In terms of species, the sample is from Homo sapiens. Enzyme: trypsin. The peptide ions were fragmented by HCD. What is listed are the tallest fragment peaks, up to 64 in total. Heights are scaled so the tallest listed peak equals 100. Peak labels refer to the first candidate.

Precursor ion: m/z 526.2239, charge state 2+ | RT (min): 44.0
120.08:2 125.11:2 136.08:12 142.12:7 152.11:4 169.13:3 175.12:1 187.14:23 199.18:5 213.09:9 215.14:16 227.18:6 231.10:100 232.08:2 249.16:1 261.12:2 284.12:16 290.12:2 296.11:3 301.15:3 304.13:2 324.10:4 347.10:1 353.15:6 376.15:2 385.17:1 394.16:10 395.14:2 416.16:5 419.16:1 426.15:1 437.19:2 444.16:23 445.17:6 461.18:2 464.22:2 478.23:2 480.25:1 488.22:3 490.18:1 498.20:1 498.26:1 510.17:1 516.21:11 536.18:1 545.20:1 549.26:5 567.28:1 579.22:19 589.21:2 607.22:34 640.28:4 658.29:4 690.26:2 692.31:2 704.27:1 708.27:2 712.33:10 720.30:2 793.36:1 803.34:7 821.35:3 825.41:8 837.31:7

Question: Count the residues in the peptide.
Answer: Its length is 9 residues.

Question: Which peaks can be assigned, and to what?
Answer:
  231.10 y2 +PD
  394.16 y3 +Y
  837.31 y7
  215.14 b2 +LT
  498.26 b5 +PDA
  658.29 b6 +C(cam)
  821.35 b7 +Y
  213.09 y2-H2O
  376.15 y3-H2O
  536.18 y4-H2O
  607.22 y5-H2O
  480.25 b5-H2O
  640.28 b6-H2O
  803.34 b7-H2O
  187.14 a2
  793.36 a7
  232.08 internal AC(cam)
  261.12 internal YP
  284.12 internal PDA
  296.11 internal C(cam)Y-CO
  324.10 internal C(cam)Y
  347.10 internal DAC(cam)
  385.17 internal TPDA
  395.14 internal AC(cam)Y
  444.16 internal PDAC(cam)
  510.17 internal DAC(cam)Y
  704.27 internal PDAC(cam)YP
  136.08 imm. Y

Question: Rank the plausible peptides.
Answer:
#1 LTPDAC(cam)YPD, 95%